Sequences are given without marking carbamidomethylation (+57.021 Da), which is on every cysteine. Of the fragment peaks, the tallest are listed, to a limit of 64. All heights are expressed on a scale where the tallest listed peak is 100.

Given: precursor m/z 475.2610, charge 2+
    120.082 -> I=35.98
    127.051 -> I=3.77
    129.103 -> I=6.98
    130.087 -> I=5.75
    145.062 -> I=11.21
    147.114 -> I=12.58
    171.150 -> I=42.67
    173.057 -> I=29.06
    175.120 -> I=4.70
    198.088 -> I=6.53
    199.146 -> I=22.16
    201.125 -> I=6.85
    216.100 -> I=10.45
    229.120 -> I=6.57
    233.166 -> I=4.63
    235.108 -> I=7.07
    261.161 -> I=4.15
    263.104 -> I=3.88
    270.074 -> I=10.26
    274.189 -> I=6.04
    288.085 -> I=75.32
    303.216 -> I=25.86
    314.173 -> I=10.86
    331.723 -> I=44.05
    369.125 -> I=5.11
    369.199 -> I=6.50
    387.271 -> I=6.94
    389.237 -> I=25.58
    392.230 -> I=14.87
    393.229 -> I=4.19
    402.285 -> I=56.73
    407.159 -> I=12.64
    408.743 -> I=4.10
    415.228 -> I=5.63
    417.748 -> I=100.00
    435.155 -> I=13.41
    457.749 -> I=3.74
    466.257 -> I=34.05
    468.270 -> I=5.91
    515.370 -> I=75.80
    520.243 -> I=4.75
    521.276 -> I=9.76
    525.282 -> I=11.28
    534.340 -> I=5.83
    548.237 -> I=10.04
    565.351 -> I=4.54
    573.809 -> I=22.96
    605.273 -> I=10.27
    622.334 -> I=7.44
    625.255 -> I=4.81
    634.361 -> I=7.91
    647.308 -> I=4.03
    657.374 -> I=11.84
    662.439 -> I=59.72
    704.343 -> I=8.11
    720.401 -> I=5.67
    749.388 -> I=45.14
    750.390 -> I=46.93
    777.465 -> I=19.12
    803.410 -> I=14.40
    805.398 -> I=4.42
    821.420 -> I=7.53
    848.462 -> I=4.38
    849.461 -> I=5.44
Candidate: DGDFLVRK
Chance of being right: 0.99
Alternative assignments: none found
Mods: none
Calculated mass: 948.5029 Da
Bonds covered: 7 of 7
Species: Homo sapiens
Measured neutral mass: 948.507 Da
Fragment matches: 120.082 (immonium F); 129.103 (y1-H2O); 130.087 (y1-NH3); 145.062 (a2); 147.114 (y1); 173.057 (b2); 233.166 (int FL-CO); 235.108 (int DF-CO); 261.161 (int FL); 263.104 (int DF); 270.074 (b3-H2O); 288.085 (b3); 303.216 (y2); 331.723 (y5++); 389.237 (y6++); 402.285 (y3); 407.159 (a4); 408.743 (y7-H2O++); 417.748 (y7++); 435.155 (b4); 466.257 (precursor-H2O++); 515.370 (y4); 520.243 (a5); 548.237 (b5); 647.308 (b6); 662.439 (y5); 777.465 (y6); 803.410 (b7)

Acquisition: The specimen is from Homo sapiens. The proteins had been digested by trypsin. Which fragmentation method? HCD.